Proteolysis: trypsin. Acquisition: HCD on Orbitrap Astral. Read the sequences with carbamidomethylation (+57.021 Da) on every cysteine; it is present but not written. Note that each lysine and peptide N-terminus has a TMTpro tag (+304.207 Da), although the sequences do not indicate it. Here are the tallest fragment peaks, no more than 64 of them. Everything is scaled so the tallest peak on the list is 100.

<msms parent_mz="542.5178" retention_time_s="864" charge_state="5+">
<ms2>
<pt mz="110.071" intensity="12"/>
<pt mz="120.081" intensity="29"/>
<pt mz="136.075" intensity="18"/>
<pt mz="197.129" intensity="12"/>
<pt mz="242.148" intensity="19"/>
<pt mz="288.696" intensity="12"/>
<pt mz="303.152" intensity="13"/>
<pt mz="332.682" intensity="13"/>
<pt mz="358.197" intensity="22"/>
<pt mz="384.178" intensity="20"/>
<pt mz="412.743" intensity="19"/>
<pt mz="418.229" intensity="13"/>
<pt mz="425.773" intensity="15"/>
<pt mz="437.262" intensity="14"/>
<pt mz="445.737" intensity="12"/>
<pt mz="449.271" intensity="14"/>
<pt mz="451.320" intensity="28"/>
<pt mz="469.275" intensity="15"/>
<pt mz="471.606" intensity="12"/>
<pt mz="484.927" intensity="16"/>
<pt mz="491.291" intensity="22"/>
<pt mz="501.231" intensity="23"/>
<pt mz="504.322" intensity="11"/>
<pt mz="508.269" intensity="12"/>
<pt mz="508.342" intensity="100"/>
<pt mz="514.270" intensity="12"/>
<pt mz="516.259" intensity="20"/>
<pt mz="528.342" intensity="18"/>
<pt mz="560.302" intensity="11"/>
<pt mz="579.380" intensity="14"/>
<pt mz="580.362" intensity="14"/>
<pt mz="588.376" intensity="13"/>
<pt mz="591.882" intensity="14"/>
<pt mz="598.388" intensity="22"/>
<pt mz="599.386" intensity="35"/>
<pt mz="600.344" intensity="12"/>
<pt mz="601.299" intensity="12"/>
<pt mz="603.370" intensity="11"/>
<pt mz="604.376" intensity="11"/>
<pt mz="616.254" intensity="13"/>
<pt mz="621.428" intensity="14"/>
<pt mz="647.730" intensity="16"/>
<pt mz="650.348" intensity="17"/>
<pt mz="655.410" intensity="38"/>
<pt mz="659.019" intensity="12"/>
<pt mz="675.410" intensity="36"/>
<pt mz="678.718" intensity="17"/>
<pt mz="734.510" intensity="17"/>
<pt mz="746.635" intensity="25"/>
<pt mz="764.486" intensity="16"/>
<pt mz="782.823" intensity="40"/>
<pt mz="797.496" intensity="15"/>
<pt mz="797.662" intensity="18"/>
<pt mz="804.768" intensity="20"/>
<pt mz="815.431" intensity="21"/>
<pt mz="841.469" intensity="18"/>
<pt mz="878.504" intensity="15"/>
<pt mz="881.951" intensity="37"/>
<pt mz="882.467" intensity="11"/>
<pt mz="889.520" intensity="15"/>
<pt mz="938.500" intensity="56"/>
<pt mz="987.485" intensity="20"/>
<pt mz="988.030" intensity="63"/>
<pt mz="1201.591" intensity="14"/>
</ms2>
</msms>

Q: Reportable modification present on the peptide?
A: No, none.

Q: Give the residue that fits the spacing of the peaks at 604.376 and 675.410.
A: The residue matching the gap of 71.034 is alanine (A), residue mass 71.037.

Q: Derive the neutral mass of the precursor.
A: In daltons, 2707.553, from (m/z − 1.00728) × 5.

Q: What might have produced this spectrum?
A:
1. WLAVDYENVRPDIVLLGK - near certain, 99%

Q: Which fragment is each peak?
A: 136.075 = Y immonium | 451.320 = y1+ | 491.291 = b1+ | 508.342 = y2+ | 604.376 = b2+ | 621.428 = y3+ | 675.410 = b3+ | 678.718 = y15+++ | 734.510 = y4+ | 764.486 = y11++ | 815.431 = b11-H2O++ | 881.951 = b12++ | 889.520 = b5+ | 938.500 = b13++ | 988.030 = b14++

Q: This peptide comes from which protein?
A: Ornithine aminotransferase, mitochondrial (OAT, P04181), residues 275 to 292.

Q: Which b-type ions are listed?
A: b1, b2, b3, b5, b12, b13 and b14.